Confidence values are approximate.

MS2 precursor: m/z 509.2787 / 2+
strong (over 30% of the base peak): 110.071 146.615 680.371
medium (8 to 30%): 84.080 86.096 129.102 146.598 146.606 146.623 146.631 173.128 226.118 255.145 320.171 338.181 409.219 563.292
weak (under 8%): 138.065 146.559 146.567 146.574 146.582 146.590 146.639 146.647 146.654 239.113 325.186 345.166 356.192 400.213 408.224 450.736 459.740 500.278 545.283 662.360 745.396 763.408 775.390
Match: SLHPQVTHV
Probability correct: 0.99
Modified residues: none
Precursor error: +2.5 ppm
Matched intensity: 62%
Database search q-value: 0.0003
Organism: Homo sapiens
Measured neutral mass: 1016.543 Da
What each peak is:
y2 255.145
y3 356.192
y6 680.371
y7^2+ 409.219
b3 338.181
b5 563.292
b6 662.360
b7 763.408
b8^2+ 450.736
y7-H2O^2+ 400.213
b3-H2O 320.171
b5-H2O 545.283
b7-H2O 745.396
a2 173.128
int PQ 226.118
int TH 239.113
int PQV 325.186
imm. L/I 86.096
imm. H 110.071

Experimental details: Sample source (organism): Homo sapiens. The peptides were analyzed without enzymatic digestion. Instrument = Orbitrap Fusion; fragmentation = HCD.